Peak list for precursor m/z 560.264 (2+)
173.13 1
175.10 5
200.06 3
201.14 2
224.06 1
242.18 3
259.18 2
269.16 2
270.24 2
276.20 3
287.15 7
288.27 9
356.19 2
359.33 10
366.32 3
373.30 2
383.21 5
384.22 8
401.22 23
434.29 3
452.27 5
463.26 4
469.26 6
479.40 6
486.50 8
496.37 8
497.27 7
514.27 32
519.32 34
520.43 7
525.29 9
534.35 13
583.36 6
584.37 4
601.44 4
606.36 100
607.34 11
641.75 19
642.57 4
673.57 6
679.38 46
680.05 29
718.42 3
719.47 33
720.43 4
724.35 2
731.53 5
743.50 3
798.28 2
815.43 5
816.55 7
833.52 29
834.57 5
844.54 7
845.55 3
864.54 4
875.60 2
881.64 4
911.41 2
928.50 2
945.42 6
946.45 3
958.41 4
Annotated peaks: 175.10 -> y1+, 288.27 -> y2+, 359.33 -> y3+, 519.32 -> y4+, 606.36 -> y5+, 719.47 -> y6+, 833.52 -> y7+, 287.15 -> b2+, 401.22 -> b3+, 514.27 -> b4+, 601.44 -> b5+, 945.42 -> b8+, 816.55 -> y7-NH3+, 269.16 -> b2-H2O+, 383.21 -> b3-H2O+, 384.22 -> b3-NH3+, 496.37 -> b4-H2O+, 583.36 -> b5-H2O+, 928.50 -> b8-NH3+, 259.18 -> a2+, 373.30 -> a3+, 520.43 -> y4+ iso1, 607.34 -> y5+ iso1, 720.43 -> y6+ iso1, 834.57 -> y7+ iso1, 946.45 -> b8+ iso1
Candidates, best first: {"D(cam)NNLSC(cam)ALR": "50%", "(cam)-DNNLSC(cam)ALR": "35%"}
Protein's organism: Homo sapiens | Precursor neutral mass: 1118.513 Da

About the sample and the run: Taxon: Homo sapiens. The protein sample was treated with trypsin for digestion. Instrument: LTQ Orbitrap Velos. Fragment m/z values are accurate only to about 0.5.